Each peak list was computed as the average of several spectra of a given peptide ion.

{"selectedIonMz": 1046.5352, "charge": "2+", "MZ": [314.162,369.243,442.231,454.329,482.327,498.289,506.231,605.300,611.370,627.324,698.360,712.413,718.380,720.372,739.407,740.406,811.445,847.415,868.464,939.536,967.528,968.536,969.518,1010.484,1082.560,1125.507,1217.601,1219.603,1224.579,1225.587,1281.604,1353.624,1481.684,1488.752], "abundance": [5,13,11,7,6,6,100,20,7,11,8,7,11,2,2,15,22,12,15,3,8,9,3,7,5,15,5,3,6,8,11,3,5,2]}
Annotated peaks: 506.231 y4, 605.300 y5, 718.380 y6, 847.415 y7, 1010.484 y8, 1125.507 y9, 1224.579 y10, 1281.604 y11, 1481.684 y13, 369.243 b4, 482.327 b5, 611.370 b6, 740.406 b7, 811.445 b8, 868.464 b9, 967.528 b10, 1082.560 b11, 442.231 y4-CH4SO, 1217.601 y11-CH4SO, 454.329 a5, 712.413 a7, 939.536 a10, 314.162 int. ALE, 968.536 b10 13C, 1225.587 y10 13C
Proposed sequence: ALLALEEAGVDYELVPM[Oxidation]SR (0.99)
Modifications: oxidation on M17
Monoisotopic mass: 2091.0558 Da
Explained intensity: 89%
Protein match: Glutathione S-transferase 4 (GST4, P46420)
Residues: 20-38
Protein's organism: Zea mays
Residues whose order the peaks leave open: A1-A4, P16-R19

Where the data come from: Source organism: Zea mays. Ion dissociation was performed by CID.